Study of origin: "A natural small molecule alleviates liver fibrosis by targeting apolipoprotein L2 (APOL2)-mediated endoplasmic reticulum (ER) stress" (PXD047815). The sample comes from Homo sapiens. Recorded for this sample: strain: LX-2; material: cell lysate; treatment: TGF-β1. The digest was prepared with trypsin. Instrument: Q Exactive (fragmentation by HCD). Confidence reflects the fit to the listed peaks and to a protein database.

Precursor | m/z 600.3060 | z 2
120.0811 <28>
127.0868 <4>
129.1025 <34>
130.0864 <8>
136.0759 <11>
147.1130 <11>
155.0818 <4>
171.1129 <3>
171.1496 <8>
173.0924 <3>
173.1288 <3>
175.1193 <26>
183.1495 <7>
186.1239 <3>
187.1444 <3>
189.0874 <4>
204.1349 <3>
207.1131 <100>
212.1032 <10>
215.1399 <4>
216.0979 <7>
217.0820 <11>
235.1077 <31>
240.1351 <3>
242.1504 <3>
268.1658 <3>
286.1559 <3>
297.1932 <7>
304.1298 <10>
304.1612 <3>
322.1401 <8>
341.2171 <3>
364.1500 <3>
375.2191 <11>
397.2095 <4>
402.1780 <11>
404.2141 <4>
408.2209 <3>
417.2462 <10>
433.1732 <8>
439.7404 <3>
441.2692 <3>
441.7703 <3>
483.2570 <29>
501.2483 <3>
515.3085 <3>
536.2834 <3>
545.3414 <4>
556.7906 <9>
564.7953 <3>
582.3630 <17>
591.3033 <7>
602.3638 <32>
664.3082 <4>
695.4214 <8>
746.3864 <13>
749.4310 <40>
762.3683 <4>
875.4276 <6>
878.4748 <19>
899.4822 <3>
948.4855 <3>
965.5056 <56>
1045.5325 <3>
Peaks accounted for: a2 (207.1131); y8 (965.5056); y6 (749.4310); y5 (602.3638); b2 (235.1077); y8²⁺ (483.2570); immonium F (120.0811); y1 (175.1193); y7 (878.4748); int SE (217.0820); y6²⁺ (375.2191); b3-H2O (304.1298); y3 (417.2462); y9²⁺ (556.7906); b3 (322.1401); b4-H2O (433.1732); precursor-H2O²⁺ (591.3033); y4 (545.3414); int SE-CO (189.0874); int GK (186.1239); y2 (304.1612); y8-NH3 (948.4855); y7²⁺ (439.7404); int FSE (364.1500)
Call: SFSEFGKLER
Confidence: confident, 99%
Lower-ranked matches: n/a
Modified residues: none | Monoisotopic mass: 1198.5982 Da | Bonds covered: 9 of 9 | From protein: Heterogeneous nuclear ribonucleoprotein R (HNRNPR, O43390) | Residues: 360-369 | Protein's organism: Homo sapiens | Neutral mass: 1198.597 Da | Order taken from the database: none